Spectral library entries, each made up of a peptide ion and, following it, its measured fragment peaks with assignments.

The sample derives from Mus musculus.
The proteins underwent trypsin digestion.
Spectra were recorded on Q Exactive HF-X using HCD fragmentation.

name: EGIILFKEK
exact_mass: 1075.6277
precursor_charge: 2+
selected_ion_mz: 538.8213
Peak & Ion m/z & RelativeIntensity [%] & Annotation \\
1 & 86.0969 & 76 & imm(L/I) \\
2 & 87.0558 & 6 &  \\
3 & 102.0552 & 7 & a1 \\
4 & 129.1023 & 18 & y1-18 \\
5 & 136.0756 & 34 &  \\
6 & 143.1176 & 7 &  \\
7 & 157.1334 & 31 &  \\
8 & 159.1127 & 44 &  \\
9 & 171.1125 & 6 &  \\
10 & 171.1488 & 7 &  \\
11 & 175.1188 & 19 &  \\
12 & 178.0860 & 13 &  \\
13 & 185.1283 & 18 &  \\
14 & 187.0712 & 7 & b2 \\
15 & 187.1076 & 26 &  \\
16 & 216.4477 & 8 &  \\
17 & 223.1074 & 100 &  \\
18 & 251.1024 & 12 &  \\
19 & 286.1780 & 6 &  \\
20 & 299.0608 & 11 &  \\
21 & 300.1545 & 5 & b3 \\
22 & 301.0592 & 12 &  \\
23 & 303.1772 & 19 &  \\
24 & 320.1244 & 6 &  \\
25 & 343.2083 & 21 &  \\
26 & 417.0329 & 6 &  \\
27 & 456.2922 & 11 &  \\
28 & 525.3174 & 6 &  \\
29 & 551.3196 & 9 & y4 \\
30 & 569.3755 & 8 &  \\
31 & 585.8351 & 8 &  \\
32 & 650.3541 & 14 &  \\
33 & 656.4127 & 11 &  \\
34 & 664.4004 & 12 & y5 \\
35 & 664.8624 & 6 &  \\
36 & 714.8740 & 35 &  \\
37 & 750.3930 & 35 &  \\
38 & 777.4867 & 7 & y6 \\
39 & 793.4672 & 9 &  \\
40 & 808.4160 & 7 &  \\
END
ID confidence: confident

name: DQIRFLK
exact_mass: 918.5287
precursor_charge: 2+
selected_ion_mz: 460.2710
Peak & Ion m/z & RelativeIntensity [%] & Annotation \\
1 & 70.0659 & 13 &  \\
2 & 72.0815 & 5 &  \\
3 & 84.0450 & 3 & imm(Q-17) \\
4 & 84.0813 & 14 & imm(K-17) \\
5 & 86.0970 & 23 & imm(L/I) \\
6 & 88.0398 & 3 & a1 \\
7 & 110.0714 & 2 &  \\
8 & 120.0811 & 7 & imm(F) \\
9 & 129.1025 & 16 & y1-18 \\
10 & 130.0864 & 13 & y1-17 \\
11 & 133.0609 & 8 &  \\
12 & 136.0758 & 3 &  \\
13 & 139.0214 & 9 &  \\
14 & 147.1128 & 14 & y1 \\
15 & 157.1339 & 3 &  \\
16 & 175.1190 & 2 &  \\
17 & 185.1652 & 2 &  \\
18 & 199.1807 & 3 &  \\
19 & 200.1398 & 2 &  \\
20 & 217.5273 & 3 &  \\
21 & 226.0825 & 1 & b2-18 \\
22 & 227.0666 & 3 & b2-17 \\
23 & 244.0931 & 6 & b2 \\
24 & 260.1967 & 2 & y2 \\
25 & 332.1494 & 2 &  \\
26 & 344.1929 & 2 &  \\
27 & 351.0549 & 4 &  \\
28 & 352.0500 & 2 &  \\
29 & 385.0886 & 20 &  \\
30 & 386.0914 & 100 &  \\
31 & 387.0857 & 22 &  \\
32 & 394.2466 & 6 & y6-17^2 \\
33 & 402.7581 & 3 & y6^2 \\
34 & 441.2478 & 2 &  \\
35 & 513.2756 & 3 & b4 \\
36 & 563.3651 & 2 & y4 \\
37 & 660.3405 & 2 & b5 \\
38 & 676.4481 & 4 & y5 \\
39 & 745.4354 & 2 & a6 \\
40 & 773.4235 & 2 & b6 \\
END
ID confidence: confident

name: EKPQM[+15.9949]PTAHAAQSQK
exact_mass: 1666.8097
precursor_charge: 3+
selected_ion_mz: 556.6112
Peak & Ion m/z & RelativeIntensity [%] & Annotation \\
1 & 129.1025 & 53 & y1-18 \\
2 & 130.0863 & 3 & y1-17 \\
3 & 143.1176 & 4 &  \\
4 & 147.1126 & 4 & y1 \\
5 & 217.1940 & 4 &  \\
6 & 217.2206 & 4 &  \\
7 & 222.1239 & 5 &  \\
8 & 226.1189 & 11 &  \\
9 & 240.1343 & 24 & b2-18 \\
10 & 258.1450 & 4 & b2 \\
11 & 327.2134 & 3 &  \\
12 & 362.2035 & 3 & y3 \\
13 & 373.1541 & 7 & internal-PQM[+15.9949] \\
14 & 385.2020 & 3 & y7^2 \\
15 & 397.7187 & 4 &  \\
16 & 418.7264 & 6 &  \\
17 & 441.2188 & 3 & b8-18^2 \\
18 & 449.5659 & 4 &  \\
19 & 470.8960 & 9 & y13^3 \\
20 & 471.2403 & 4 & y9^2 \\
21 & 475.2342 & 3 &  \\
22 & 483.2508 & 8 & b4 \\
23 & 492.2547 & 100 &  \\
24 & 519.7710 & 3 & y10^2 \\
25 & 535.2888 & 3 &  \\
26 & 538.7853 & 13 &  \\
27 & 543.2872 & 14 & y5-18 \\
28 & 547.2990 & 14 &  \\
29 & 547.7904 & 44 &  \\
30 & 550.6064 & 5 & prec-18^3 \\
31 & 561.2941 & 8 & y5 \\
32 & 569.3187 & 15 &  \\
33 & 632.3381 & 8 & y6 \\
34 & 657.3077 & 4 & y12^2 \\
35 & 673.8420 & 12 & y13-64^2 \\
36 & 697.3401 & 4 & b13^2 \\
37 & 705.8444 & 16 & y13^2 \\
38 & 769.3947 & 5 & y7 \\
39 & 785.3854 & 4 &  \\
40 & 1038.5240 & 8 & y10 \\
END
ID confidence: confident

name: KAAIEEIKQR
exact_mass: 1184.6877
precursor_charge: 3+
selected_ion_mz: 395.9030
Peak & Ion m/z & RelativeIntensity [%] & Annotation \\
1 & 84.0447 & 7 & imm(E-18) \\
2 & 84.0758 & 6 &  \\
3 & 84.0813 & 100 & imm(K-17) \\
4 & 86.0968 & 43 & imm(L/I) \\
5 & 102.0551 & 8 & imm(E) \\
6 & 110.0715 & 8 &  \\
7 & 115.0865 & 8 & internal-AA-28 \\
8 & 120.0811 & 8 &  \\
9 & 129.1022 & 80 &  \\
10 & 130.0859 & 9 &  \\
11 & 143.0807 & 6 & internal-AA \\
12 & 147.1124 & 10 &  \\
13 & 155.1173 & 6 &  \\
14 & 157.1332 & 12 & internal-AI-28 \\
15 & 169.0972 & 5 &  \\
16 & 175.1187 & 12 & y1 \\
17 & 183.1125 & 6 & b2-17 \\
18 & 185.1277 & 7 & internal-AI \\
19 & 216.8910 & 17 &  \\
20 & 216.9160 & 6 &  \\
21 & 221.9611 & 6 &  \\
22 & 254.1509 & 6 & b3-17 \\
23 & 272.6793 & 15 & y4^2 \\
24 & 278.0235 & 6 &  \\
25 & 303.1763 & 22 & y2 \\
26 & 328.2005 & 6 & y5-18^2 \\
27 & 378.1537 & 6 &  \\
28 & 388.2191 & 9 &  \\
29 & 390.2257 & 12 & prec-17^3 \\
30 & 401.7232 & 9 & y6^2 \\
31 & 431.2723 & 31 & y3 \\
32 & 458.2651 & 13 & y7^2 \\
33 & 493.7858 & 17 & y8^2 \\
34 & 529.3040 & 24 & y9^2 \\
35 & 544.3549 & 13 & y4 \\
36 & 642.3438 & 6 & b6 \\
37 & 664.3595 & 8 &  \\
38 & 673.4037 & 20 & y5 \\
39 & 802.4386 & 29 & y6 \\
40 & 915.5186 & 7 & y7 \\
END
ID confidence: confident